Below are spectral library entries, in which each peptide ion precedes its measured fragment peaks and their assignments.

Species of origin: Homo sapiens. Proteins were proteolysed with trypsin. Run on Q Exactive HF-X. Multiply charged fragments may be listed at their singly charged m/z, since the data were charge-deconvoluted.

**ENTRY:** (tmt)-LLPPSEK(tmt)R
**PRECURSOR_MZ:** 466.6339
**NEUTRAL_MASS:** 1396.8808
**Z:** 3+
110.07 23
112.09 3 = imm(R-17)
120.08 4
133.04 4
136.08 29
141.10 4
158.09 3 = y1-17
173.15 3
175.12 23 = y1
183.12 3
213.88 4
226.66 5
230.17 54 = intact tag
237.17 5
248.18 19
288.20 4
315.26 16 = a1
343.25 49 = b1
360.28 5
367.23 3
376.28 21
425.26 12
428.34 4 = a2
437.27 6
452.32 5
456.34 42 = b2
471.31 23
480.31 16
489.36 4
495.24 6
504.33 4
514.35 6
532.38 25 = y2
540.29 7
542.35 17
559.29 6
562.35 3
594.31 4
651.40 6
655.32 4
731.42 3 = y4-17
750.47 4
756.36 7
774.46 5
775.46 6
776.52 4
777.47 4
778.47 5
785.47 3
787.44 4
828.48 6 = y5-17
845.50 8 = y5
882.52 3
925.53 9 = y6-17
942.56 45 = y6
1055.64 12 = y7
1087.65 3
1168.72 4
1225.75 3
1241.77 50
1334.73 4
1379.88 4
1397.89 100 = p
1708.07 8
How sure: confident